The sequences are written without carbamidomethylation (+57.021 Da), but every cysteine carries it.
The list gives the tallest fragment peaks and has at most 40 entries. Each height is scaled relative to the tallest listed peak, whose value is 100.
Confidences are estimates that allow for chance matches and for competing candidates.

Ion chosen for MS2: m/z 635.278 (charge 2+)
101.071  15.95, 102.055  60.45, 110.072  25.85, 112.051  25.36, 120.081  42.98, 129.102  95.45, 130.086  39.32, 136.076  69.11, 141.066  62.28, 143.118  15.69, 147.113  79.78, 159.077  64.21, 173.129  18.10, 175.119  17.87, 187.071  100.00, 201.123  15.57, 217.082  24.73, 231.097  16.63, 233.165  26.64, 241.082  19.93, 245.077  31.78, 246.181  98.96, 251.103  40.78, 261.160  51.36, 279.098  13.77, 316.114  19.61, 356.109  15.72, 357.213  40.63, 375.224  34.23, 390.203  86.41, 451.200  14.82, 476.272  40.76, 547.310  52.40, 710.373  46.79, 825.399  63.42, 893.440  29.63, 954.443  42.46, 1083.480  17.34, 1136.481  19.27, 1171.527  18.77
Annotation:
* 147.113 = y1 +K
* 246.181 = y2 +V
* 375.224 = y3 +E
* 476.272 = y4 +T
* 547.310 = y5 +A
* 710.373 = y6 +Y
* 825.399 = y7 +D
* 954.443 = y8 +E
* 1083.480 = y9 +E
* 187.071 = b2 +AD
* 316.114 = b3 +E
* 129.102 = y1-H2O
* 130.086 = y1-NH3
* 357.213 = y3-H2O
* 159.077 = a2
* 217.082 = internal DE-CO
* 231.097 = internal TE
* 245.077 = internal DE
* 251.103 = internal DY-CO
* 279.098 = internal DY
* 102.055 = E immonium
* 136.076 = Y immonium
Proposed sequence: ADEEDYATEVK - near certain
Calculated mass: 1268.5408 Da; Share of listed intensity explained: 68%; Bonds covered: 9 of 10; Organism: Mus musculus; Neutral mass: 1268.541 Da; Termini: one end was not made by the enzyme; Residues the ladder does not order: A1-D2

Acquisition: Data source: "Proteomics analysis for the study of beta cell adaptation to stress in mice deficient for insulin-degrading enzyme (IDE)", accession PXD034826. Derived from Mus musculus. Recorded for this sample: strain: NOD; material: pancreatic islets. The sample was digested using trypsin. Instrument of acquisition: timsTOF. Fragment m/z values are singly charged equivalents where a charge could be assigned, and as recorded otherwise.